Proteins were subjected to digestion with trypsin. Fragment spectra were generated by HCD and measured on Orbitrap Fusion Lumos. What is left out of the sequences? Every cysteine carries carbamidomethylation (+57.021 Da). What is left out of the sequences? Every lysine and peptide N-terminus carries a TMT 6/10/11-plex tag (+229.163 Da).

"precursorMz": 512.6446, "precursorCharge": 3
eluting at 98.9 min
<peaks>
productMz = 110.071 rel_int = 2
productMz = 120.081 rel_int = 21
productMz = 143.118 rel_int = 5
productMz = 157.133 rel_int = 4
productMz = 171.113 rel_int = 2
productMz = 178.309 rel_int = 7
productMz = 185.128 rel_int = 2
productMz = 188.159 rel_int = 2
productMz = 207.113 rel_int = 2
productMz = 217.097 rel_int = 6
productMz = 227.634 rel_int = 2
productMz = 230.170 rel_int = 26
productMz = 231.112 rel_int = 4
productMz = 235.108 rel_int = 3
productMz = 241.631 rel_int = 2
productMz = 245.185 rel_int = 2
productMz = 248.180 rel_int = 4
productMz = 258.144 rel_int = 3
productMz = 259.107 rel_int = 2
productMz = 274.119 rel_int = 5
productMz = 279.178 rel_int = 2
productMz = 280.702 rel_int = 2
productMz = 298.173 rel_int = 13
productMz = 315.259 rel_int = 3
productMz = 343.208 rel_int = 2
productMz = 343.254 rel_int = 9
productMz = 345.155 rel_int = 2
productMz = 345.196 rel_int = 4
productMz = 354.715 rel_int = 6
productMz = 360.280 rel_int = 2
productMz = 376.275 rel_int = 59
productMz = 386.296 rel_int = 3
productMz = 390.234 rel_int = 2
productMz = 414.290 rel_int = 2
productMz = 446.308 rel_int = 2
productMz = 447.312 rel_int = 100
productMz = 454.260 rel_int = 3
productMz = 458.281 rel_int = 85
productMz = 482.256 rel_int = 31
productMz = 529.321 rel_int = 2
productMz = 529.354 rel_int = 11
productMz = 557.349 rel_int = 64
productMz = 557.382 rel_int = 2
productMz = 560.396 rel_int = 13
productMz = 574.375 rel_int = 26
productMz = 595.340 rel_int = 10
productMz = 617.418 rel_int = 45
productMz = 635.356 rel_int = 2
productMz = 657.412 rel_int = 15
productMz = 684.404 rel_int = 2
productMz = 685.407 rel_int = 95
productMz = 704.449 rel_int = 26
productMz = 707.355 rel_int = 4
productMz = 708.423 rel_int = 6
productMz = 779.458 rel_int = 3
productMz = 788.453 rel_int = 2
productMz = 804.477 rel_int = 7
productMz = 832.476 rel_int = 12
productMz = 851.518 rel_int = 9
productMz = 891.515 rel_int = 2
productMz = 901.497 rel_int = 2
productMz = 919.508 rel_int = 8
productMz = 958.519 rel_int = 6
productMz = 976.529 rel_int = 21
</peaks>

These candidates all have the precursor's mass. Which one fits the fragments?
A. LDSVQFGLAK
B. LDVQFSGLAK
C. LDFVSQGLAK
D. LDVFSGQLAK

Answer: B

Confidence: high
Explained peaks:
- y2, 447.312
- b4, 685.407
- b2, 458.281
- b3, 557.349
- y1, 376.275
- y4, 617.418
- y5, 704.449
- whole tag, 230.170
- Imm-F, 120.081
- b7, 976.529
- a4, 657.412
- y3, 560.396
- b5, 832.476
- a3, 529.354
- b1, 343.254
- y6, 851.518
- b6, 919.508
- a5, 804.477
- internal FS-18, 217.097
- b7-18, 958.519
- internal GL-28, 143.118
- internal LA-28, 157.133
- a1, 315.259
- internal FS, 235.108
- internal SGL, 258.144
- b6-18, 901.497
- internal LA, 185.128
- a6, 891.515
- y3^2, 280.702
- internal FS-28, 207.113
- internal GL, 171.113